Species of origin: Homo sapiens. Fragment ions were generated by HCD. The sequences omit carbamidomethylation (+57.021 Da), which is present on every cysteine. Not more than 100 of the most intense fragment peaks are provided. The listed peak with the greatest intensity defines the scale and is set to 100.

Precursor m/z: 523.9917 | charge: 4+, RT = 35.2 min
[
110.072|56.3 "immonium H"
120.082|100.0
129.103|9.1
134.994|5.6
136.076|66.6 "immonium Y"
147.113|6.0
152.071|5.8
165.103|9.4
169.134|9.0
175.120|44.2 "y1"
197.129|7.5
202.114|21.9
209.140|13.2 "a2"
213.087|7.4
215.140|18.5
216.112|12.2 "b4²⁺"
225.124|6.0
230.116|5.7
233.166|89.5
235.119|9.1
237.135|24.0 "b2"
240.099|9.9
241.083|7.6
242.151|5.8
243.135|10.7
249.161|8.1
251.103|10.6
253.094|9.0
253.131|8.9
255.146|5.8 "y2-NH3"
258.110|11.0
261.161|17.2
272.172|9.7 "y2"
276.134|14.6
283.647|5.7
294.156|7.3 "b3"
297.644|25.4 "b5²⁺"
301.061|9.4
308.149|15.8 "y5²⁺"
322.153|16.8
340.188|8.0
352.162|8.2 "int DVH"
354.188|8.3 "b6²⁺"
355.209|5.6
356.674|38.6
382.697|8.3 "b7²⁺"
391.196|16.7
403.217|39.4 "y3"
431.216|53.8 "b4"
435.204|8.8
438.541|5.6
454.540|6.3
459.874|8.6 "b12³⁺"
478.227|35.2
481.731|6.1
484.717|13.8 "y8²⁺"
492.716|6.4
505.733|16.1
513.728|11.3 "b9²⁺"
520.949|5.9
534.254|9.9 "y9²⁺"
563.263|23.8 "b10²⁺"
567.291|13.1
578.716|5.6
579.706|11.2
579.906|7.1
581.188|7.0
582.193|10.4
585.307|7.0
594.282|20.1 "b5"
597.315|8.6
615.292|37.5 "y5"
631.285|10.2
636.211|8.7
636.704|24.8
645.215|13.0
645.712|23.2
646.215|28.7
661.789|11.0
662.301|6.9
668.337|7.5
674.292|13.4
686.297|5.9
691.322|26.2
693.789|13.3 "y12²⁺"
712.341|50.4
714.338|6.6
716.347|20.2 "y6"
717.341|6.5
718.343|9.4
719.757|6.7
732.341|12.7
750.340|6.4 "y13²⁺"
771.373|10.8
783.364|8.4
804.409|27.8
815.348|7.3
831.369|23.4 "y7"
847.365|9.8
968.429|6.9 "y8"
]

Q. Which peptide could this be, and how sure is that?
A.
1. HVGHYLGM[+15.9949]DVHDTPDMPR (99%)

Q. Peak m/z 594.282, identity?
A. At m/z 594.282: b5, corresponding to the first 5 residues (HVGHY), charge 1+.